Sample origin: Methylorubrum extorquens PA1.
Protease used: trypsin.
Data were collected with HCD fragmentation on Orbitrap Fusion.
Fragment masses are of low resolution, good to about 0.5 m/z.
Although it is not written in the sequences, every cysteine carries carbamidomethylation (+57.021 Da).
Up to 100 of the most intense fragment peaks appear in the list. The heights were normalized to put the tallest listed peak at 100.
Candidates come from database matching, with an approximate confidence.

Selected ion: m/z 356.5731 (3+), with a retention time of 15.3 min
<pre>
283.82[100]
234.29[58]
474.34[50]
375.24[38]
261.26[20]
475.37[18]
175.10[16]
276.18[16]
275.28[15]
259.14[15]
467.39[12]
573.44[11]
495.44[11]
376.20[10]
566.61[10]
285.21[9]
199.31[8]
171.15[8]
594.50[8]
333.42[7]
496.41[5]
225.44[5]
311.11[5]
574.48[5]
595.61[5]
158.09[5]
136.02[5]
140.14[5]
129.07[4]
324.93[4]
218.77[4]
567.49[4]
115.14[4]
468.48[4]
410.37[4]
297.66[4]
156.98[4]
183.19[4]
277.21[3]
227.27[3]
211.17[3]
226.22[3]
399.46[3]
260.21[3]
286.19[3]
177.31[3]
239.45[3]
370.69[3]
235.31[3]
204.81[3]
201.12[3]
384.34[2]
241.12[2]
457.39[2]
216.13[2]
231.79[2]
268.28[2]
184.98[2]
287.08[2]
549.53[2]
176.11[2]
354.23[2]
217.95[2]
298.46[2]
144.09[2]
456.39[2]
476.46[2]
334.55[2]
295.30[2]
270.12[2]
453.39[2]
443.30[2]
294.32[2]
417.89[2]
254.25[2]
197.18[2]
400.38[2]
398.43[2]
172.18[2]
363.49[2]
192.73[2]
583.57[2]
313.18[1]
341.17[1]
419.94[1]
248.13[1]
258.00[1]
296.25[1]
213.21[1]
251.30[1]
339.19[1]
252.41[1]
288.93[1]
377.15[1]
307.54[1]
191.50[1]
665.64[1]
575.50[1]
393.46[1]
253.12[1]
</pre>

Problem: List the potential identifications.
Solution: RKPLVVVTR (secure)

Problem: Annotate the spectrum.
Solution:
175.10: y1
276.18: y2
375.24: y3
474.34: y4
573.44: y5
285.21: b2
495.44: b4
594.50: b5
259.14: y2-17
354.23: a3
467.39: a4
376.20: y3 M+1
475.37: y4 M+1
574.48: y5 M+1

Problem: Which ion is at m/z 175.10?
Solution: m/z 175.10 is due to y1, that is, the last residue (R), charge 1+.

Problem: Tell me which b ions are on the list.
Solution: b2, b4 and b5.